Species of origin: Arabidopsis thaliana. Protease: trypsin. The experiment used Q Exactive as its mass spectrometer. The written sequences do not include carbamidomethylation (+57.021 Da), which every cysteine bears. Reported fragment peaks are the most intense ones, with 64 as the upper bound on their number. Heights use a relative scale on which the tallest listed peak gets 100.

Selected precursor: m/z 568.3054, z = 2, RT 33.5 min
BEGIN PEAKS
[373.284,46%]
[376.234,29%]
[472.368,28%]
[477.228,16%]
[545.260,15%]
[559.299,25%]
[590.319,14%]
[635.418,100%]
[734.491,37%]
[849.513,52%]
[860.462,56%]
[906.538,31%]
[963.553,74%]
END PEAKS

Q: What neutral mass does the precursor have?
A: 1134.596 Da, i.e. (m/z − 1.00728) × 2.

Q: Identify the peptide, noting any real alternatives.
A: GDGGS(fo)VYVLIK [90%]

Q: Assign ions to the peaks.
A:
| m/z | ion |
|---|---|
| 373.284 | y3 |
| 559.299 | precursor-H2O++ |
| 635.418 | y5 |
| 734.491 | y6 |
| 849.513 | y7 |
| 906.538 | y8 |
| 963.553 | y9 |

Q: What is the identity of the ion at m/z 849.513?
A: At m/z 849.513 the ion is y7, which denotes the last 7 residues (SVYVLIK), charge 1+.

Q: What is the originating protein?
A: Probable plastid-lipid-associated protein 1, chloroplastic (PAP1, O81439), residues 300 to 310 (not unique: other genes encoding it, 2).